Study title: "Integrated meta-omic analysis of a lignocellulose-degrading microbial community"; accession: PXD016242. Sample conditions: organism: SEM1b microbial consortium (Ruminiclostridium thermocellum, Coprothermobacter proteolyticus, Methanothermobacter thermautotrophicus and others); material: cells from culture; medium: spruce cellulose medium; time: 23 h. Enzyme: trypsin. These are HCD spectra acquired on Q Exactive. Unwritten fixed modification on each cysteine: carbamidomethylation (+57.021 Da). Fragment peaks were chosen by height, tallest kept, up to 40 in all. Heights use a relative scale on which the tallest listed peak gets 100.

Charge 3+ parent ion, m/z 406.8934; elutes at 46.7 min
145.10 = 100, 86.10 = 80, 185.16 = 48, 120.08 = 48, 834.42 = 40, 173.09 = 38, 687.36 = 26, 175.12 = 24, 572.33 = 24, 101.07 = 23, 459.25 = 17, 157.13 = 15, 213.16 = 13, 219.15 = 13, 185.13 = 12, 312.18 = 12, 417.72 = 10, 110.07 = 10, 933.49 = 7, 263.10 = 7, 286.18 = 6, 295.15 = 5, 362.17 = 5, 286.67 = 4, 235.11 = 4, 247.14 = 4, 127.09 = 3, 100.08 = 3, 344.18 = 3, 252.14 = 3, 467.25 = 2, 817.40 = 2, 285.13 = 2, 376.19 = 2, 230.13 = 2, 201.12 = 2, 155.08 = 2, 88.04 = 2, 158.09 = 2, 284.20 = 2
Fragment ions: {"175.12": "y1", "312.18": "y2", "459.25": "y3", "230.13": "y3^2", "572.33": "y4", "286.67": "y4^2", "687.36": "y5", "344.18": "y5^2", "834.42": "y6", "417.72": "y6^2", "933.49": "y7", "467.25": "y7^2", "173.09": "b2", "286.18": "b3", "158.09": "y1-17", "295.15": "y2-17", "817.40": "y6-17", "155.08": "b2-18", "145.10": "a2", "157.13": "internal AL-28", "185.13": "internal AL", "185.16": "internal LV-28", "213.16": "internal LV", "219.15": "internal VF-28", "235.11": "internal FD-28", "247.14": "internal VF", "263.10": "internal FD", "284.20": "internal ALV", "285.13": "internal FH", "362.17": "internal VFD", "376.19": "internal FDL", "86.10": "L/I immonium", "88.04": "D immonium", "110.07": "H immonium", "120.08": "F immonium"}
First choice: TALVFDLFHR
Confidence in the match: 99%
PTMs: none
Elemental formula: C58H87N15O14
Monoisotopic mass: 1217.6557 Da
Intensity explained: 95%
Backbone bonds with an ion: 8 of 9
From protein: Cysteine--tRNA ligase (cysS, B5Y8V4)
Position in protein: 42-51
Protein's organism: Coprothermobacter proteolyticus
Measured neutral mass: 1217.658 Da